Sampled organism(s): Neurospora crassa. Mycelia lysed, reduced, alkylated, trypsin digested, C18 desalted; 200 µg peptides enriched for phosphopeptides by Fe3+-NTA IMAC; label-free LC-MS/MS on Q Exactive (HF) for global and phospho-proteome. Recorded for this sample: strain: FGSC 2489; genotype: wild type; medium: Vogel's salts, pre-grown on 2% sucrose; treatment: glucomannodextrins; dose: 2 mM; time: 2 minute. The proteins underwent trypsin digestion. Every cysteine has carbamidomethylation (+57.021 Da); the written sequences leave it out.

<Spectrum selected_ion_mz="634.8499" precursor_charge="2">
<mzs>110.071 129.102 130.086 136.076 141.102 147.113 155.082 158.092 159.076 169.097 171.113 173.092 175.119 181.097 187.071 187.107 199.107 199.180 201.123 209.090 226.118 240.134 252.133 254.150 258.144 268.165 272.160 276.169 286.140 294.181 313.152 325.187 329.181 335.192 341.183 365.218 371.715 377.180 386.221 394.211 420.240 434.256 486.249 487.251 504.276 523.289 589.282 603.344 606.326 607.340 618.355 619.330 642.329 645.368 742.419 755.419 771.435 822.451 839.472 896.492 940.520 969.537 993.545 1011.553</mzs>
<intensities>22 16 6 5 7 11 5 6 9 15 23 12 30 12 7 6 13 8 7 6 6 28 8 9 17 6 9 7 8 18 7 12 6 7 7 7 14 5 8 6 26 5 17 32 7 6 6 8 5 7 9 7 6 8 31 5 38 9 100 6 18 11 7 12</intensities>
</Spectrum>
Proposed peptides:
1. ASVATPPAANITR: 99%
Mods: none | Calculated monoisotopic mass: 1267.6884 Da | Bonds covered: 8 of 12 | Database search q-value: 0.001 | Taxon: Neurospora crassa | Observed mass: 1267.685 Da | Specificity: one end was not made by the enzyme
Fragment annotation:
y1 +R	175.119
y2 +T	276.169
y6	645.368
y7 +P	742.419
y7^2	371.715
y8 +P	839.472
y8^2	420.240
y9 +T	940.520
y10 +A	1011.553
b2 +AS	159.076
b3 +V	258.144
b4 +A	329.181
b11	993.545
y1-NH3	158.092
y8-NH3	822.451
b3-H2O	240.134
b7-H2O	606.326
int. PA-CO	141.102
int. AT-H2O	155.082
int. PA	169.097
int. VA	171.113
int. AT	173.092
int. TP-H2O	181.097
int. SV	187.107
int. TP	199.107
int. VAT-H2O	254.150
int. VAT	272.160